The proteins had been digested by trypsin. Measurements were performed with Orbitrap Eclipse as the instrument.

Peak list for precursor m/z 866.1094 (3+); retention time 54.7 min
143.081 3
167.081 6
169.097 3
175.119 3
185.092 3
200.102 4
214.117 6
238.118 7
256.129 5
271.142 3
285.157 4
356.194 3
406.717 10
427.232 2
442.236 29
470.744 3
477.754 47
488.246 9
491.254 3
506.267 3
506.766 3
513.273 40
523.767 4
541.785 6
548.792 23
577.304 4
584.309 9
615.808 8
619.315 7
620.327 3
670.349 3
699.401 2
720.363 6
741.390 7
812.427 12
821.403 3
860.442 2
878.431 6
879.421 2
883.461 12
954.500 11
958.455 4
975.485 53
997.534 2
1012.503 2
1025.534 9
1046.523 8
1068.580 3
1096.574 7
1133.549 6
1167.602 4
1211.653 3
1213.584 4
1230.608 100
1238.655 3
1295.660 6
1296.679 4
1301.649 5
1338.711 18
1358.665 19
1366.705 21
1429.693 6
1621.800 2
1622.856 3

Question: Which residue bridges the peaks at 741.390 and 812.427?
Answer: The two peaks differ by 71.037; this matches alanine (A), residue mass 71.037.

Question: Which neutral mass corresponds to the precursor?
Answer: 2595.306 Da = 3 × (m/z − 1.00728).

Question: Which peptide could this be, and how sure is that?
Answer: LREAEAAAAAAAAAGAPSAPGTTGASQTR (confidence 99%)

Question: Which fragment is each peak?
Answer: 175.119 y1; 491.254 y4; 619.315 y6; 720.363 y7; 821.403 y8; 878.431 y9; 975.485 y10; 488.246 y10++; 1046.523 y11; 523.767 y11++; 1133.549 y12; 1230.608 y13; 615.808 y13++; 1301.649 y14; 1358.665 y15; 1429.693 y16; 670.349 b6; 741.390 b7; 812.427 b8; 406.717 b8++; 883.461 b9; 442.236 b9++; 954.500 b10; 477.754 b10++; 1025.534 b11; 513.273 b11++; 1096.574 b12; 548.792 b12++; 1167.602 b13; 584.309 b13++; 1238.655 b14; 1295.660 b15; 1366.705 b16; 958.455 y10-NH3; 1213.584 y13-NH3; 1068.580 a12; 1338.711 a16; 143.081 internal AA; 167.081 internal PS-H2O; 169.097 internal AP; 185.092 internal PS; 200.102 internal AAG; 214.117 internal AAA; 238.118 internal APS-H2O; 256.129 internal APS; 271.142 internal AAAG; 285.157 internal AAAA

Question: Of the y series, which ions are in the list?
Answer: y1, y4, y6, y7, y8, y9, y10, y11, y12, y13, y14, y15 and y16.

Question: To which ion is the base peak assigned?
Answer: The peak at m/z 1230.608 comes from y13, that is, the last 13 residues (PSAPGTTGASQTR), charge 1+.

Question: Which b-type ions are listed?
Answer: b6, b7, b8, b9, b10, b11, b12, b13, b14, b15 and b16.